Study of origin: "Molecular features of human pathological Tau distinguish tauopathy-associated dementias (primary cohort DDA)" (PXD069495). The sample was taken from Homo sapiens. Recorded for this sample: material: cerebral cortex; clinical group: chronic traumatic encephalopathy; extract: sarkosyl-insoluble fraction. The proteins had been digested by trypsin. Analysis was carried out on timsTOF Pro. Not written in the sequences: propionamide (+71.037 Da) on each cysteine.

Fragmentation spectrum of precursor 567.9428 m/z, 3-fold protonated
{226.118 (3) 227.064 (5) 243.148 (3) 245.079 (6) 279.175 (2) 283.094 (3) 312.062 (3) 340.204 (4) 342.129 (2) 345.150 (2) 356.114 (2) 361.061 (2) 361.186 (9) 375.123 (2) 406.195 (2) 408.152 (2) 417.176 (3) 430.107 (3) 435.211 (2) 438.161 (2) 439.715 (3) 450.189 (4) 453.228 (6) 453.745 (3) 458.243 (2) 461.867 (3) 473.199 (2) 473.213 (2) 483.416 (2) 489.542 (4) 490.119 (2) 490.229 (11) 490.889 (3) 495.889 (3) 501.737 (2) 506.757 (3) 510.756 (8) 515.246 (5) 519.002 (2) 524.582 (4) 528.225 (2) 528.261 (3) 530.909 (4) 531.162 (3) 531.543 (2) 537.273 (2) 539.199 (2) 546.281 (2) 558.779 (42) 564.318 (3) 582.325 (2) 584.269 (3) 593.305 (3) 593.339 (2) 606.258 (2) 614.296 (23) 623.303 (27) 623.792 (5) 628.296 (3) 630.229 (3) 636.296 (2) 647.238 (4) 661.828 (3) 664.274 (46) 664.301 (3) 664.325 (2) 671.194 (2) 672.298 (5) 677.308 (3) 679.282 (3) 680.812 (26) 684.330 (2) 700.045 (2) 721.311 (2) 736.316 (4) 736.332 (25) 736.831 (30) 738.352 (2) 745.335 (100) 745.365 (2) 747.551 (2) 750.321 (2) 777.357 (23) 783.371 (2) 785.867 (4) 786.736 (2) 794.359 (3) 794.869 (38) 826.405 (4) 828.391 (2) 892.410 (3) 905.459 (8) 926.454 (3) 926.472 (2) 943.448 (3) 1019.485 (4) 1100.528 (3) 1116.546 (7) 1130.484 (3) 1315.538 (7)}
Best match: IVEDEPNKICEADR [0.99]
Formula: C70H116N20O27S
Theoretical neutral mass: 1700.8039 Da
Intensity explained: 68%
Bonds covered: 11 of 13
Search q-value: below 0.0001
From protein: Exportin-2 (CSE1L, P55060)
Location: 76-89
Species: Homo sapiens
Measured neutral mass: 1700.807 Da
Peak identities: {"243.148": "internal NK", "245.079": "internal ED", "342.129": "internal DEP", "361.186": "y3", "453.228": "y7^2", "473.199": "y4-NH3", "490.229": "y4", "501.737": "y8-NH3^2", "558.779": "y9^2", "614.296": "y10-H2O^2", "623.303": "y10^2", "647.238": "y5-NH3", "664.274": "y5", "672.298": "y11-NH3^2", "680.812": "y11^2", "736.332": "y12-H2O^2", "736.831": "y12-NH3^2", "745.335": "y12^2", "777.357": "y6", "785.867": "y13-H2O^2", "794.869": "y13^2", "905.459": "y7", "1019.485": "y8", "1116.546": "y9"}